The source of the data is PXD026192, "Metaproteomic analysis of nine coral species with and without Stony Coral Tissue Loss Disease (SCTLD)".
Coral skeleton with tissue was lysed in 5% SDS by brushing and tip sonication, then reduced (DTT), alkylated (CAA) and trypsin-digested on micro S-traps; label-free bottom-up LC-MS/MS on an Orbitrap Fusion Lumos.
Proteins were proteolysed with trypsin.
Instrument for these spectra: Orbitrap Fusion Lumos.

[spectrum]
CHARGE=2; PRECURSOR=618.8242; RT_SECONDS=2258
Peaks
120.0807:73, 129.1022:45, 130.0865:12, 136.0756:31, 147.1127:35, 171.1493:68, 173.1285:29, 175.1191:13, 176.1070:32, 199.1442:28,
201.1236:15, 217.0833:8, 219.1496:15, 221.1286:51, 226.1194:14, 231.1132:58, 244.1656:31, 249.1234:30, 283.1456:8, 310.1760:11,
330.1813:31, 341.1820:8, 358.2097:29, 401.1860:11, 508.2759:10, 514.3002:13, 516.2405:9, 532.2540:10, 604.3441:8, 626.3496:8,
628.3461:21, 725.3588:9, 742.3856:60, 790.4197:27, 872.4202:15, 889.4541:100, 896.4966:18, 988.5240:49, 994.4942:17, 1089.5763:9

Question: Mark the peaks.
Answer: {"y1": 147.1127, "y2": 244.1656, "y3": 358.2097, "y5": 514.3002, "y6": 628.3461, "y7": 742.3856, "y8": 889.4541, "y9": 988.5240, "y10": 1089.5763, "b2": 249.1234, "y1-H2O": 129.1022, "y1-NH3": 130.0865, "y3-NH3": 341.1820, "y7-NH3": 725.3588, "y8-NH3": 872.4202, "b2-H2O": 231.1132, "b3-H2O": 330.1813, "a2": 221.1286, "internal-TV-CO": 173.1285, "internal-TV": 201.1236, "Imm-F": 120.0807}

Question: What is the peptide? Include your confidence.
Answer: FTVFNNGVNPK
Match confidence: 0.99

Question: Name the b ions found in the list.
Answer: b2.

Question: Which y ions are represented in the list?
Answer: y1, y2, y3, y5, y6, y7, y8, y9 and y10.